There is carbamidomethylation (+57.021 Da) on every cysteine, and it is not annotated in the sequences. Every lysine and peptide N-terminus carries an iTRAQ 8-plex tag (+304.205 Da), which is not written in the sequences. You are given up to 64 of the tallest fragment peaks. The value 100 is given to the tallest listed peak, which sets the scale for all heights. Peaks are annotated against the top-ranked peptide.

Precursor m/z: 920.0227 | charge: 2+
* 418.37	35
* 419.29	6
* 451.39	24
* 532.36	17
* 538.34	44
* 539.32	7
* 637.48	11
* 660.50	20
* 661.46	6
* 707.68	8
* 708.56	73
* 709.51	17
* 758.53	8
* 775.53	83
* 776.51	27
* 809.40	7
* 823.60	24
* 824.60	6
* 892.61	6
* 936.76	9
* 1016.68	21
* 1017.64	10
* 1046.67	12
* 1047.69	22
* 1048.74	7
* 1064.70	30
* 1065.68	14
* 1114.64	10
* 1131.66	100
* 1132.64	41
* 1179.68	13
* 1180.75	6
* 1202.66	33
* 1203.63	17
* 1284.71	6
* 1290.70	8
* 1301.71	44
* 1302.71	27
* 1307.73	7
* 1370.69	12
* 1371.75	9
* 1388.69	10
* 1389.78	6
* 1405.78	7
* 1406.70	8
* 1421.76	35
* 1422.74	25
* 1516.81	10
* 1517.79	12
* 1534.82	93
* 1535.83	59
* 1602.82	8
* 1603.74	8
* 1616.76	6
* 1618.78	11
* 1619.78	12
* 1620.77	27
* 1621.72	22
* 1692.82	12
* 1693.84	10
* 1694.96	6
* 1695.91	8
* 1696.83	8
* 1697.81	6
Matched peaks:
* 451.39 = y1
* 538.34 = y2
* 637.48 = y3
* 708.56 = y4
* 823.60 = y5
* 936.76 = y6
* 1064.70 = y7
* 1179.68 = y8
* 1307.73 = y9
* 1421.76 = y10
* 418.37 = b1
* 532.36 = b2
* 660.50 = b3
* 775.53 = b4
* 1016.68 = b6
* 1131.66 = b7
* 1202.66 = b8
* 1301.71 = b9
* 1388.69 = b10
* 1046.67 = y7-H2O
* 1047.69 = y7-NH3
* 1290.70 = y9-NH3
* 758.53 = b4-NH3
* 1114.64 = b7-NH3
* 1284.71 = b9-NH3
* 1370.69 = b10-H2O
* 419.29 = b1 M+1
* 539.32 = y2 M+1
* 661.46 = b3 M+1
* 709.51 = y4 M+1
* 776.51 = b4 M+1
* 824.60 = y5 M+1
* 1017.64 = b6 M+1
* 1048.74 = y7-NH3 M+1
* 1065.68 = y7 M+1
* 1132.64 = b7 M+1
* 1180.75 = y8 M+1
* 1203.63 = b8 M+1
* 1302.71 = b9 M+1
* 1389.78 = b10 M+1
* 1422.74 = y10 M+1
Proposed peptide: LNQDQLDAVSK (high, 99%)
PTMs: only the fixed ones
Chemical formula: C65[13C]14H135N21[15N]2O26
Calculated monoisotopic mass: 1838.0359 Da
Share of listed intensity explained: 72%
Backbone bonds with an ion: 10 of 10
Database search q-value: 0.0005

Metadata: The material is from Rattus rattus. Sample details: material: INS-1E insulinoma cells; strain: INS-1E. Proteins were proteolysed with trypsin. Mass spectrometer: LTQ Orbitrap Velos. Fragmentation method: CID. Fragment m/z values are accurate only to about 0.5.